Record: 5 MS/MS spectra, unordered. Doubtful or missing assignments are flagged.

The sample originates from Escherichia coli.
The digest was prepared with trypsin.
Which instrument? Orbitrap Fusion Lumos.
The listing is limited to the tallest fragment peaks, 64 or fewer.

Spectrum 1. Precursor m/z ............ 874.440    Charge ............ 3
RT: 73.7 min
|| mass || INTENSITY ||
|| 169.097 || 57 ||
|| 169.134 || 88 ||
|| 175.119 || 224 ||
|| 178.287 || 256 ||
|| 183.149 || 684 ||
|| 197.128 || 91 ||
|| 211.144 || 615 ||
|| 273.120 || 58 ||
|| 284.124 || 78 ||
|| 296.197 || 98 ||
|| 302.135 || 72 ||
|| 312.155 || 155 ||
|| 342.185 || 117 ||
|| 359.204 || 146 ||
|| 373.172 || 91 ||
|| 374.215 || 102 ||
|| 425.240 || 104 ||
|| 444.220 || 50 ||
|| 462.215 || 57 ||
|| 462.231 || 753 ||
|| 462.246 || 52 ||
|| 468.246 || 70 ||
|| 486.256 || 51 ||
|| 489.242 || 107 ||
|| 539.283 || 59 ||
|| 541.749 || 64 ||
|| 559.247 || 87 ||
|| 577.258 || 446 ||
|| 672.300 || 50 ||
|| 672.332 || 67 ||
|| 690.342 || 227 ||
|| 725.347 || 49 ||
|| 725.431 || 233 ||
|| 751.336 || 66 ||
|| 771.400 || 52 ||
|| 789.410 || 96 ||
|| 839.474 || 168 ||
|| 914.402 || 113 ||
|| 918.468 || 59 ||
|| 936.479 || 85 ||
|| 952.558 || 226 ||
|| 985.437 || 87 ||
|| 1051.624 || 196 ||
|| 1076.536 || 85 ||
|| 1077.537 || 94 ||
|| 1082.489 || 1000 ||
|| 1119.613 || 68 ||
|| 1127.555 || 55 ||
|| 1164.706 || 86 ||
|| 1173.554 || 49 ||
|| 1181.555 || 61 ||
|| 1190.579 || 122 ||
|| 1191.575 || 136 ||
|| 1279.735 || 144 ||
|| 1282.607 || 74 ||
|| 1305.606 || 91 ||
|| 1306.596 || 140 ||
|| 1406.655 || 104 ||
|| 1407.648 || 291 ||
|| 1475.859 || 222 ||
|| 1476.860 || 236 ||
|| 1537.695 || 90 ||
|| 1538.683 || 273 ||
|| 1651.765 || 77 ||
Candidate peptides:
* ATEALAGELDGVVITVPAYFDDAQR (confident)
Observed mass: 2620.298 Da; Order not shown by the fragments: A1-E3, A6-V12, V13-I14, F20-D21, A23-Q24
Marked peaks: 1082.49 (y9); 175.12 (y1); 914.40 (y7); 489.24 (y4); 374.22 (y3); 373.17 (b4); 985.44 (y8); 284.12 (b3-H2O); 1282.61 (y11); 302.14 (b3); 468.25 (b5-H2O); 751.34 (y6); 541.75 (y9++); 1181.56 (y10); 539.28 (b6-H2O); 1127.56 (b12); 486.26 (b5); 725.35 (b8-H2O)

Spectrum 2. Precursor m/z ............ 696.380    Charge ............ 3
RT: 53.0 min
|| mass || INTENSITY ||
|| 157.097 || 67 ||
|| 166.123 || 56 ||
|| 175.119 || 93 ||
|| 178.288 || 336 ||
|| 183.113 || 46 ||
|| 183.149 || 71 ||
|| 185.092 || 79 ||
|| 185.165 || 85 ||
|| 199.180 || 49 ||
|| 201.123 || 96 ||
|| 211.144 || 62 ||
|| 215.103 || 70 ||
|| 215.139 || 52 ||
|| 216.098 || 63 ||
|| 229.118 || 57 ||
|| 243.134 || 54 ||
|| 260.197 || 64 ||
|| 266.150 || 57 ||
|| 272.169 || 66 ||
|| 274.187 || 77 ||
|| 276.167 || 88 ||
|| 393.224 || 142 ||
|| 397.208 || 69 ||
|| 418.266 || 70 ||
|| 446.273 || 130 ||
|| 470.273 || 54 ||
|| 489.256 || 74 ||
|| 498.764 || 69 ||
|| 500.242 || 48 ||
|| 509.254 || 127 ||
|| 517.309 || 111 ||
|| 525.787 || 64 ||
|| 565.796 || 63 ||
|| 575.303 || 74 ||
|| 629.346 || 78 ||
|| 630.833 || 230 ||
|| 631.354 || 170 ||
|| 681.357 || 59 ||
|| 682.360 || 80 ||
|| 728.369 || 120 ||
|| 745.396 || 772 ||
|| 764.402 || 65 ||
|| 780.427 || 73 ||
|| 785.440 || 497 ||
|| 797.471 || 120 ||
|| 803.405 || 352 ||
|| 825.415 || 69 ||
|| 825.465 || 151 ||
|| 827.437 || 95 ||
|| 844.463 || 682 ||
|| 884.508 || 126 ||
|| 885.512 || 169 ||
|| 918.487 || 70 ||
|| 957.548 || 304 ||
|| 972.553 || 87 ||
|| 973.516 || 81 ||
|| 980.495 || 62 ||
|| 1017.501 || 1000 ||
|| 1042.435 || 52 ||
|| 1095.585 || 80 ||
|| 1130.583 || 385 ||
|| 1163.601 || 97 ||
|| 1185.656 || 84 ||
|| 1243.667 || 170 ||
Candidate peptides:
* IRAEFGEVDILVNNAGITR (confident)
Observed mass: 2086.118 Da; Order not shown by the fragments: I1-E4, F5-E7, G16-I17
Marked peaks: 1017.50 (b9); 745.40 (y7); 844.46 (y8); 1130.58 (b10); 803.41 (b7); 957.55 (y9); 1243.67 (b11); 631.35 (y6); 446.27 (y4); 509.25 (b9++); 728.37 (y7-NH3); 517.31 (y5); 201.12 (int(EV-CO)); 827.44 (y8-NH3); 175.12 (y1); 276.17 (y2); 1185.66 (y11); 215.10 (int(VD)); 565.80 (b10++); 229.12 (int(EV)); 470.27 (b4); 215.14 (int(IT))

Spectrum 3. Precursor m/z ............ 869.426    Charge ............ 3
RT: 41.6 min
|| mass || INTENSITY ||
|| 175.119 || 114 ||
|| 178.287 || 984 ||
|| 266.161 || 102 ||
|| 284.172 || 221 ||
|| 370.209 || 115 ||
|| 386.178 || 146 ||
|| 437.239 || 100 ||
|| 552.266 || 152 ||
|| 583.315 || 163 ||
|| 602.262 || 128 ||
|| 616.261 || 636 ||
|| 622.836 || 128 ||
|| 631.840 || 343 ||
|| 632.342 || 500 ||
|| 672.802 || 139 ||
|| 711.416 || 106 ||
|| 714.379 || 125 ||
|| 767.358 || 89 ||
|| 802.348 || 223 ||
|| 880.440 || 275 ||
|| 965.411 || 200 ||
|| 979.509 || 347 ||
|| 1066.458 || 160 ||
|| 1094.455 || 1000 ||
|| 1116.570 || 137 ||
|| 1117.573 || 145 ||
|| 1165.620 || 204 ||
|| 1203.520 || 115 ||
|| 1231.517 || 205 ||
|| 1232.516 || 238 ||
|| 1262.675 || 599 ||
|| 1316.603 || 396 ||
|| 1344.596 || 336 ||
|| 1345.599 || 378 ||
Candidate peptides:
* RNDTEWYEHLPPEIDSQLVHK (confident)
Observed mass: 2605.256 Da; Order not shown by the fragments: R1-D3, T4-W6, P12-D15, S16-V19, H20-K21
Marked peaks: 1094.46 (b8); 1262.68 (y11); 632.34 (y11++ M+1); 1316.60 (a10); 1345.60 (b10 M+1); 631.84 (y11++); 1344.60 (b10); 1232.52 (b9 M+1); 802.35 (b6); 284.17 (y2); 1231.52 (b9); 1165.62 (y10); 965.41 (b7); 583.32 (y10++); 1066.46 (a8); 552.27 (int(PPEID)); 386.18 (b3); 672.80 (b10++); 622.84 (y11-H2O++); 1203.52 (a9); 711.42 (y6); 266.16 (y2-H2O); 437.24 (int(LPPE))

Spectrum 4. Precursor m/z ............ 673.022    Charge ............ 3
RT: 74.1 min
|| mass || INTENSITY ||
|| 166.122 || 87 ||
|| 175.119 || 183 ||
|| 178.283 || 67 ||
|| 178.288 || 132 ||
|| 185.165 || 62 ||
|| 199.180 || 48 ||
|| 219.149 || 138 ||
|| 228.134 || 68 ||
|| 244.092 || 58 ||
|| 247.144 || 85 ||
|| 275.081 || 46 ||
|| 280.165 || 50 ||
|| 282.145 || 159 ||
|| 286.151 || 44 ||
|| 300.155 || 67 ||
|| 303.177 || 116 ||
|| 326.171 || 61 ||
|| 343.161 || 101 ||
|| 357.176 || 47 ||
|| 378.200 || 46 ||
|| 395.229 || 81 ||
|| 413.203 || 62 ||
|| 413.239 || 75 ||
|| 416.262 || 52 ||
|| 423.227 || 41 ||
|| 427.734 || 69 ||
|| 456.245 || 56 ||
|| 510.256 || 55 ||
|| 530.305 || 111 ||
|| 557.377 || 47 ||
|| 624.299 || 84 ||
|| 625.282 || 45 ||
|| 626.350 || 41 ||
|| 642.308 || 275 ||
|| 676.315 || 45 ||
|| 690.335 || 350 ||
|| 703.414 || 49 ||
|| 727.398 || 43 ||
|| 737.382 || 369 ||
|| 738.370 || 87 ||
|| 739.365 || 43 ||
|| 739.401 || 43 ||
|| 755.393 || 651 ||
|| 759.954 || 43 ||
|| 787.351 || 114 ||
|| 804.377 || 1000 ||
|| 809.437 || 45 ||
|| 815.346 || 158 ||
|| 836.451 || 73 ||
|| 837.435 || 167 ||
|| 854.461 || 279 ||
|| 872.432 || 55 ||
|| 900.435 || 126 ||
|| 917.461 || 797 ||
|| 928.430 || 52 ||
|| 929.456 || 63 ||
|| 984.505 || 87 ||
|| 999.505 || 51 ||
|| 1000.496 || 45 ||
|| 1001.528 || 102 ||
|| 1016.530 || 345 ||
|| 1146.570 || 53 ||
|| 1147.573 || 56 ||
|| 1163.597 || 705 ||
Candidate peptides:
* EK[+42.0106]LDNLVFVINC[+57.0215]NLQR (likely)
* [+42.0106]-EKLDNLVFVINC[+57.0215]NLQR (unlikely)
The site of the modification is ambiguous.
Observed mass: 2016.044 Da
Marked peaks, taking the likeliest candidate: 804.38 (y6); 917.46 (y7); 1163.60 (y9); 755.39 (b6); 737.38 (b6-H2O); 690.34 (y5); 1016.53 (y8); 854.46 (b7); 642.31 (b5); 175.12 (y1); 837.44 (b7-NH3); 282.15 (b2-H2O); 219.15 (int(VF-CO)); 900.44 (y7-NH3); 303.18 (y2); 787.35 (y6-NH3); 530.31 (y4); 1001.53 (b8); 343.16 (int(LDN)); 738.37 (b6-NH3); 984.51 (b8-NH3); 247.14 (int(VF)); 624.30 (b5-H2O); 395.23 (b3-H2O); 413.24 (b3); 836.45 (b7-H2O); 427.73 (b7++); 228.13 (int(NL)); 300.16 (b2); 456.25 (int(LDNL)); 1147.57 (y9-NH3 M+1); 510.26 (b4-H2O); 1146.57 (y9-NH3); 416.26 (y3); 999.51 (y8-NH3); 275.08 (int(NC[+57.0215])); 378.20 (b6++); 625.28 (b5-NH3); 286.15 (y2-NH3); 727.40 (a6)

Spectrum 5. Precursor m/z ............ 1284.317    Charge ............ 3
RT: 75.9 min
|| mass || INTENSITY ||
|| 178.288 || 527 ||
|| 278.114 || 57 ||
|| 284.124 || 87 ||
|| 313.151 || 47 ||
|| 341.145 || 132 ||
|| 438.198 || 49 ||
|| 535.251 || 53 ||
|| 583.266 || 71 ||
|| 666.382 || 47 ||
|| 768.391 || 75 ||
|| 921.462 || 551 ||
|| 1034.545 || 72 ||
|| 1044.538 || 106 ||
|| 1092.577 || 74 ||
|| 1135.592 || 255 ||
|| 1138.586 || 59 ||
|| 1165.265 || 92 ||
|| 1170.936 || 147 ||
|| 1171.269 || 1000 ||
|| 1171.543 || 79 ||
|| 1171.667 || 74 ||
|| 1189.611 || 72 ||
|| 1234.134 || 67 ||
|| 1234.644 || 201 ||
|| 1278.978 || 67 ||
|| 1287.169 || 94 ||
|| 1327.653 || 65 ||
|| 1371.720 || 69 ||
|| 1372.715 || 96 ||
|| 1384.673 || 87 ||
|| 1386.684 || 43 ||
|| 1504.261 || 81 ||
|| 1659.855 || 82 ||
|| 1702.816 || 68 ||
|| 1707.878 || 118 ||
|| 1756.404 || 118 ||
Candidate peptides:
* GPGEPPPTLFDYLPADGLLVVDESHVTIPQIGGMYR (probable)
Observed mass: 3849.929 Da; Order not shown by the fragments: G1-E4, P7-L13, P14-D16, G17-V21, D22-S24, H25-V26, P29-I31, G32-R36
Marked peaks: 921.46 (y8); 1135.59 (y10); 341.15 (b4); 1372.72 (y12 M+1); 284.12 (int(PGE)); 1384.67 (b13); 1092.58 (y20++); 1034.55 (y9); 583.27 (y5); 1371.72 (y12); 1702.82 (y15); 1234.13 (y23++); 535.25 (b6); 438.20 (b5); 313.15 (a4)